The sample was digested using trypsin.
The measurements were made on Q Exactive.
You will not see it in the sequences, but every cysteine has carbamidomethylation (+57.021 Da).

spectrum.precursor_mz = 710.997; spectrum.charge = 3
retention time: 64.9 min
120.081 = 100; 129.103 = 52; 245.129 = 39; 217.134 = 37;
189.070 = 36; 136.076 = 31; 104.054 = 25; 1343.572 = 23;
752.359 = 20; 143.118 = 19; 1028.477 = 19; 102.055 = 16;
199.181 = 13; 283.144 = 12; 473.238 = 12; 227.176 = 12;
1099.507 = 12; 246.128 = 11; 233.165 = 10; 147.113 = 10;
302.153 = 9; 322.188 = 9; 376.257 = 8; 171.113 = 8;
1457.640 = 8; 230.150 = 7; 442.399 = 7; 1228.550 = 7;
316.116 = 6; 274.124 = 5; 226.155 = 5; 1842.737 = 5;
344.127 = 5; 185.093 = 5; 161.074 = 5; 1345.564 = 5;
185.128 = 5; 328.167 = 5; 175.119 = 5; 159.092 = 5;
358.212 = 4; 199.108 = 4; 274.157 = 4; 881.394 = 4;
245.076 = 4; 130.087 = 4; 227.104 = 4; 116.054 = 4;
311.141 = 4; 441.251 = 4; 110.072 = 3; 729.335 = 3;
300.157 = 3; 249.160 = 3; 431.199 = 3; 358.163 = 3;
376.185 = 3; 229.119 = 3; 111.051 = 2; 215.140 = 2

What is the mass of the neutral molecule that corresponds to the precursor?
Result 2129.969 Da; calc: (m/z − 1.00728) × 3.

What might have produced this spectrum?
MGIEPFLDEAFESCETKK
Reliability: 99%
Alternative assignments: none close

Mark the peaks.
147.113 is y1 | 376.257 is y3 | 752.359 is y6 | 881.394 is y7 | 1028.477 is y8 | 1099.507 is y9 | 1228.550 is y10 | 1343.572 is y11 | 189.070 is b2 | 302.153 is b3 | 431.199 is b4 | 129.103 is y1-18 | 130.087 is y1-17 | 161.074 is a2 | 274.157 is a3 | 143.118 is internal GI-28 | 171.113 is internal GI | 199.108 is internal EP-28 | 217.134 is internal PF-28 | 227.104 is internal EP | 229.119 is internal LD | 230.150 is internal TK | 245.076 is internal DE | 245.129 is internal PF | 300.157 is internal GIE | 316.116 is internal DEA | 358.163 is internal LDE | 358.212 is internal PFL | 376.185 is internal FLD | 473.238 is internal PFLD | 102.055 is imm. E | 104.054 is imm. M | 120.081 is imm. F

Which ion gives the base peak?
m/z 120.081 is identified as imm. F, representing the immonium ion of phenylalanine.

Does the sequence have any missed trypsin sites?
The number of missed sites is 1: after K17.

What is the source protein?
Probable tRNA sulfurtransferase (thiI, A0A0B7H0W8, Treponema phagedenis), residues 369 to 386.